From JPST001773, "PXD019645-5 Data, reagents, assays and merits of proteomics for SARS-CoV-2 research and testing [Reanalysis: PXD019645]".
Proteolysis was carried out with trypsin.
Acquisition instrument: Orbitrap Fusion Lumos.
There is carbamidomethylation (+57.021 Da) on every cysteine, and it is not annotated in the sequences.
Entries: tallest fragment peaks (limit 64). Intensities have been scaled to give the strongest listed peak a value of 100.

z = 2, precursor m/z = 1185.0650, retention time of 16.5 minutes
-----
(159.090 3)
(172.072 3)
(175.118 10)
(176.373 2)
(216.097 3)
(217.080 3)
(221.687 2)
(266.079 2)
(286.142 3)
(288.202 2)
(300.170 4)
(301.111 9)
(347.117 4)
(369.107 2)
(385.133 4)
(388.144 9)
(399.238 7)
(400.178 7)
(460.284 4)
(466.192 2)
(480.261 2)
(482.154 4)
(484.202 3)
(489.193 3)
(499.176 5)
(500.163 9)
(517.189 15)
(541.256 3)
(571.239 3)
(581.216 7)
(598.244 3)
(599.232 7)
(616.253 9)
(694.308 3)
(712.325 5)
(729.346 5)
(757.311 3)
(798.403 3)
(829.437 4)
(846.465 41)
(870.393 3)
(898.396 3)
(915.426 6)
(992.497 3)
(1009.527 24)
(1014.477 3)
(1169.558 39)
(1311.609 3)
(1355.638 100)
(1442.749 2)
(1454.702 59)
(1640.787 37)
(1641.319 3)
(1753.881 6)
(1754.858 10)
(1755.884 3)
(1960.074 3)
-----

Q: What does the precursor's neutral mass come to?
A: The neutral mass is 2368.115 Da, from (m/z − 1.00728) × 2.

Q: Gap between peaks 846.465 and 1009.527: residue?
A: A difference of 163.062 is observed; it matches tyrosine (Y), residue mass 163.063.

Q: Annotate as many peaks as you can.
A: 175.118: y1 +R, 288.202: y2 +L, 460.284: y4 +AT, 846.465: y8, 1009.527: y9 +Y, 1169.558: y10 +C, 1355.638: y11 +W, 1454.702: y12 +V, 1640.787: y13 +W, 1753.881: y14 +L, 217.080: b2 +DT, 388.144: b4 +NG, 517.189: b5 +E, 616.253: b6 +V, 729.346: b7 +L, 915.426: b8 +W, 1014.477: b9 +V, 829.437: y8-NH3, 992.497: y9-NH3, 499.176: b5-H2O, 500.163: b5-NH3, 598.244: b6-H2O, 599.232: b6-NH3, 712.325: b7-NH3, 898.396: b8-NH3, 489.193: a5, 172.072: internal NG, 216.097: internal TN, 300.170: internal LW, 301.111: internal NGE, 347.117: internal WC, 399.238: internal VLW, 400.178: internal NGEV, 159.090: W immonium

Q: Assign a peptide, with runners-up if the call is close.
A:
1) DTNGEVLWVWCYPSTTATLR | secure, 99%

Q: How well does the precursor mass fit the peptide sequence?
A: Taking 1185.0652 as the calculated m/z, the error equals -0.1 ppm.